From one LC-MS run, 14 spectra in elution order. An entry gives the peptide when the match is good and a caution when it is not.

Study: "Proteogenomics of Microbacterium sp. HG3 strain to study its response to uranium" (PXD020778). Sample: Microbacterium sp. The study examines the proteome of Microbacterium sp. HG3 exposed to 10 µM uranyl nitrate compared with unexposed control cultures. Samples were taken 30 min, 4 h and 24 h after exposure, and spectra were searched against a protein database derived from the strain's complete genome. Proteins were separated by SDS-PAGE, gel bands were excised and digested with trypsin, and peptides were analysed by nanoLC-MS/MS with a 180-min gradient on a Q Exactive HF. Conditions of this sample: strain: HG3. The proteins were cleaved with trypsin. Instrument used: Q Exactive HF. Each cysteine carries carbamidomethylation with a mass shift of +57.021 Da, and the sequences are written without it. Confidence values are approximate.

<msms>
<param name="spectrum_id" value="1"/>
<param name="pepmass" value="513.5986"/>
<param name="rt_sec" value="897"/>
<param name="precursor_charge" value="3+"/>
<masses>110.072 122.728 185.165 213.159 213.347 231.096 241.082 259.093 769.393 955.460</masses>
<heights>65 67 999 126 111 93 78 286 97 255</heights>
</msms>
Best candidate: LVEEIGEGKHAGQTA
Match confidence: low, 60%
Neutral mass: 1537.774 Da
Explained peaks:
a2: 185.165
internal-EE: 259.093
y10: 955.460
b2: 213.159
y8: 769.393
internal-EE-CO: 231.096
internal-EE-H2O: 241.082
H immonium: 110.072

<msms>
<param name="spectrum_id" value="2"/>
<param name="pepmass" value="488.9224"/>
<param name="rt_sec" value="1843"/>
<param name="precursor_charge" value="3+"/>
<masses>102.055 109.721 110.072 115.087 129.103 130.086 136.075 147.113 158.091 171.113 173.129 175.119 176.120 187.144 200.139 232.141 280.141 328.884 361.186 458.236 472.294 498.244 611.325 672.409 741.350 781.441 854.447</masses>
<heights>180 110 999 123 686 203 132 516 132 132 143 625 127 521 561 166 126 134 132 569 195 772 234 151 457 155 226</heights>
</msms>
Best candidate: SRVDPEGLLHEGR
Match confidence: very high, 99%
Molecular formula: C61H101N21O21
Matched intensity: 58%
Neutral mass: 1463.745 Da
Explained peaks:
H immonium: 110.072
y4: 498.244
y1: 175.119
b4: 458.236
b7: 741.350
y5: 611.325
b8: 854.447
E immonium: 102.055
y2: 232.141
y7: 781.441
y1-NH3: 158.091
y3: 361.186
internal-GL: 171.113
y1 13C: 176.120

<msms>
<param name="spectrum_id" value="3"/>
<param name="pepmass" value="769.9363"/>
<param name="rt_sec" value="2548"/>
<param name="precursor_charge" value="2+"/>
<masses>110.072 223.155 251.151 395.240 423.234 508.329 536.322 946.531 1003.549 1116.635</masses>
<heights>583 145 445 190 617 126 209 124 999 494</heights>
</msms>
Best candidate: TALHIGTGTGALAVTR
Match confidence: low, 60%
Neutral mass: 1537.858 Da
Explained peaks:
y11: 1003.549
b4: 423.234
H immonium: 110.072
y12: 1116.635
internal-LH: 251.151
b5: 536.322
a4: 395.240
internal-LH-CO: 223.155
y10: 946.531

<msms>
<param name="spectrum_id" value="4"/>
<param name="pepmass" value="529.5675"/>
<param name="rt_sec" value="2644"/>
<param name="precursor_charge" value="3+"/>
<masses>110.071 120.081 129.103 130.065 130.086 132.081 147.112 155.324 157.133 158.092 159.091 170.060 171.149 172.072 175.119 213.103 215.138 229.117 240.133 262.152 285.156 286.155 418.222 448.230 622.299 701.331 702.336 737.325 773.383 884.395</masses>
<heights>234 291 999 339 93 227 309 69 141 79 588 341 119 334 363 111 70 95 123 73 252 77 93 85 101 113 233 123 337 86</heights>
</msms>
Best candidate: WSDGKEFDSSWSR
Match confidence: very high, 99%
Molecular formula: C70H95N19O24
Matched intensity: 28%
Neutral mass: 1585.681 Da
Explained peaks:
W immonium: 159.091
y1: 175.119
F immonium: 120.081
y6: 737.325
y5: 622.299
y7: 884.395
y3: 448.230
y1-NH3: 158.092
y2: 262.152

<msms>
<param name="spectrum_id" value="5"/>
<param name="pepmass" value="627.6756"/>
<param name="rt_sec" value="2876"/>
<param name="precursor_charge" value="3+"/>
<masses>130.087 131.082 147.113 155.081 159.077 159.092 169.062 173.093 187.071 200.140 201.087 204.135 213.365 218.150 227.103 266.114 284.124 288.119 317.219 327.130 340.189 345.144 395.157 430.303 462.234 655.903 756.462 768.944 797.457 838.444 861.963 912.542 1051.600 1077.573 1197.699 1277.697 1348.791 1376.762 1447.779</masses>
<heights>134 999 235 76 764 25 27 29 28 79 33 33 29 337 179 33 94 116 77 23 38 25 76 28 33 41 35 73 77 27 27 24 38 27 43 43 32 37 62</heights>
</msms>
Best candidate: SAEGPELEGVRPAASLVAK
Match confidence: very high, 99%
Molecular formula: C81H137N23O28
Matched intensity: 88%
Neutral mass: 1880.005 Da
Explained peaks:
a2: 131.082
b2: 159.077
y2: 218.150
y1: 147.113
internal-PE: 227.103
y1-NH3: 130.087
b3: 288.119
internal-EGP: 284.124
y2-H2O: 200.140
y3: 317.219
y16²⁺: 797.457
internal-GP: 155.081
y15²⁺: 768.944
y12: 1197.699
y13²⁺: 655.903
internal-PEL: 340.189
y8: 756.462
internal-EGP-H2O: 266.114
internal-AE: 201.087
internal-AE-CO: 173.093
internal-EG: 187.071
y4: 430.303
internal-EG-H2O: 169.062
b4: 345.144
b4-H2O: 327.130

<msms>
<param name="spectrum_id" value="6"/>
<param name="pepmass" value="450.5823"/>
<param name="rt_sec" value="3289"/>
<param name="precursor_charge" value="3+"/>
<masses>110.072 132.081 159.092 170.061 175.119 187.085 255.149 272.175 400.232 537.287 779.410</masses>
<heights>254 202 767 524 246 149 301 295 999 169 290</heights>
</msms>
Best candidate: WLTGIEIHPGAR
Match confidence: high, 90%
Molecular formula: C62H96N18O16
Matched intensity: 72%
Neutral mass: 1348.725 Da
Explained peaks:
y4: 400.232
W immonium: 159.092
a2: 272.175
y7: 779.410
H immonium: 110.072
y1: 175.119
y5: 537.287

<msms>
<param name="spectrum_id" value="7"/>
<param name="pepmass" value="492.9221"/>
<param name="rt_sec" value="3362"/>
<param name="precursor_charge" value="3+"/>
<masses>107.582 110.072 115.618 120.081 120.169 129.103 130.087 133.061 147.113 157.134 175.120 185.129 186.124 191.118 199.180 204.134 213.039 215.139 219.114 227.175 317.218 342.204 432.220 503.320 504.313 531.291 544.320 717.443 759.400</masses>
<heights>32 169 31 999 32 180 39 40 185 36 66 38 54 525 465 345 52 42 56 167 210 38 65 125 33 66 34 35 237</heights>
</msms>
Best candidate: AFGTHDMTLSVIGK
Match confidence: high, 90%
Molecular formula: C65H105N17O20S
Matched intensity: 67%
Neutral mass: 1475.744 Da
Explained peaks:
F immonium: 120.081
a2: 191.118
y2: 204.134
y3: 317.218
y1: 147.113
y1-H2O: 129.103
H immonium: 110.072
y5: 503.320
b2: 219.114
y2-H2O: 186.124
internal-TL: 215.139
y1-NH3: 130.087
y7: 717.443

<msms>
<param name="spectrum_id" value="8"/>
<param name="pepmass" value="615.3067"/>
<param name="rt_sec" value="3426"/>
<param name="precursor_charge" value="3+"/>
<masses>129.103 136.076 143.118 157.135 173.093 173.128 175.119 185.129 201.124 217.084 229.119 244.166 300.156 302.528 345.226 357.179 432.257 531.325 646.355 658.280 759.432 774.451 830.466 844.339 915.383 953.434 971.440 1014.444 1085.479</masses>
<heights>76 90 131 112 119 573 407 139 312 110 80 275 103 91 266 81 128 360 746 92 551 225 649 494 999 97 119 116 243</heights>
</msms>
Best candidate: GDRVDDADAVALDSVVAR
Match confidence: high, 90%
Molecular formula: C75H126N24O30
Matched intensity: 74%
Neutral mass: 1842.898 Da
Explained peaks:
b9: 915.383
y6: 646.355
y8: 830.466
y7: 759.432
b8: 844.339
y1: 175.119
y5: 531.325
internal-LD-CO: 201.124
y3: 345.226
b11: 1085.479
internal-AL: 185.129
b10: 1014.444
internal-AL-CO: 157.135
internal-ALD: 300.156
b6: 658.280
internal-ADAV: 357.179
internal-LD: 229.119

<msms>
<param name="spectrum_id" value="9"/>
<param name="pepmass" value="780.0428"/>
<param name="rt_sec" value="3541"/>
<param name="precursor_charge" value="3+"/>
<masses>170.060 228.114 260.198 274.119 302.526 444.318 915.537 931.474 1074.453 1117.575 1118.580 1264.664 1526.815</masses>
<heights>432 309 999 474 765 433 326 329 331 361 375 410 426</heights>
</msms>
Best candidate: WSNSAHEYVFSDAERDALLK
Match confidence: high, 90%
Molecular formula: C104H152N28O34
Matched intensity: 69%
Neutral mass: 2337.107 Da
Explained peaks:
y2: 260.198
b2: 274.119
y4: 444.318
y13: 1526.815
y11: 1264.664
y10 13C: 1118.580
y10: 1117.575
b9: 1074.453
y8: 915.537

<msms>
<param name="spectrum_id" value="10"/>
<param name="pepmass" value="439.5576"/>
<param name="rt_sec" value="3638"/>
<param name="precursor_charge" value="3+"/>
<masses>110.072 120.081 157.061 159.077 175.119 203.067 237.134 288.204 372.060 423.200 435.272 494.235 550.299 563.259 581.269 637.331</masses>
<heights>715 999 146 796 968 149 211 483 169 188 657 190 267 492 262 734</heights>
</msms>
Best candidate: DAVHASVSDFLR
Match confidence: very high, 99%
Molecular formula: C57H89N17O19
Matched intensity: 96%
Neutral mass: 1315.651 Da
Explained peaks:
F immonium: 120.081
y1: 175.119
a2: 159.077
y5: 637.331
H immonium: 110.072
y3: 435.272
b6-H2O: 563.259
y2: 288.204
y4: 550.299
b6: 581.269
internal-VH: 237.134
b5: 494.235
b4: 423.200
internal-SD: 203.067

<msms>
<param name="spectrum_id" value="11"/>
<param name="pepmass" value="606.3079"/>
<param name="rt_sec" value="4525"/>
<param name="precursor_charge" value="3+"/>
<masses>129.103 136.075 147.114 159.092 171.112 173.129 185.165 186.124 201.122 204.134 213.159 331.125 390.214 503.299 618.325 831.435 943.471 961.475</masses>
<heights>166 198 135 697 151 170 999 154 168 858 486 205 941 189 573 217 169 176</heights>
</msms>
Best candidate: VITNDGGSIENVDIWGK
Match confidence: high, 90%
Molecular formula: C79H125N21O28
Matched intensity: 90%
Neutral mass: 1815.902 Da
Explained peaks:
a2: 185.165
y3: 390.214
y2: 204.134
W immonium: 159.092
y5: 618.325
b2: 213.159
y7: 831.435
internal-TND: 331.125
y4: 503.299
internal-SI-CO: 173.129
internal-SI: 201.122
y1-H2O: 129.103
y2-H2O: 186.124
y1: 147.114

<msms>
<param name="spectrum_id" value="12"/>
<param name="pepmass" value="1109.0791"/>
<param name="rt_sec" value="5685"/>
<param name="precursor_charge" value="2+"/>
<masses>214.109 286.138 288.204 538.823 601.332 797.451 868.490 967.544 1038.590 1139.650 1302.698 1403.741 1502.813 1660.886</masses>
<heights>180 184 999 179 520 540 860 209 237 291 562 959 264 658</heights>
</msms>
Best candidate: GDDGLVSAVTYTAVAPVPTDLR
Match confidence: very high, 99%
Molecular formula: C97H157N25O34
Matched intensity: 95%
Neutral mass: 2216.144 Da
Explained peaks:
y2: 288.204
y13: 1403.741
y8: 868.490
y16: 1660.886
y12: 1302.698
y7: 797.451
y5: 601.332
y11: 1139.650
y14: 1502.813
y10: 1038.590
y9: 967.544
internal-DGL: 286.138

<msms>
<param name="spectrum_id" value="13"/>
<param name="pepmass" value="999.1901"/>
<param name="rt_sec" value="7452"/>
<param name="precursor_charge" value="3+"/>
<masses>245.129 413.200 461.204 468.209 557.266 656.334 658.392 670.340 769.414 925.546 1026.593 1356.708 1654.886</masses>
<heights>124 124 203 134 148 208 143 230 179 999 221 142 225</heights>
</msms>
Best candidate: AELDGALVIPFSEPTVDSQTPGIEQLLR
Match confidence: high, 90%
Molecular formula: C133H215N33O45
Matched intensity: 81%
Neutral mass: 2994.548 Da
Explained peaks:
y8: 925.546
b7: 670.340
y9: 1026.593
internal-PFSE: 461.204
b8: 769.414
y5: 658.392
y12: 1356.708
b5-H2O: 468.209
internal-PF: 245.129
internal-PTVD: 413.200

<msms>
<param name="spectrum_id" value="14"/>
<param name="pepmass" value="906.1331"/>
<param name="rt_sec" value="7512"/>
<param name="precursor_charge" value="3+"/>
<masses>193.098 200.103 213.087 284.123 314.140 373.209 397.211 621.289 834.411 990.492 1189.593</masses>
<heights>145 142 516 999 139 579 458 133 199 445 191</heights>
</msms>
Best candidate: DPALPDTLYVTELVAQGVVNTM[+15.9949]PEK
Match confidence: high, 90%
Molecular formula: C120H194N28O41S
Matched intensity: 93%
Neutral mass: 2715.377 Da
Explained peaks:
b3: 284.123
y3: 373.209
b2: 213.087
b4: 397.211
y9: 990.492
y7: 834.411
y11: 1189.593
internal-AQ: 200.103
y5: 621.289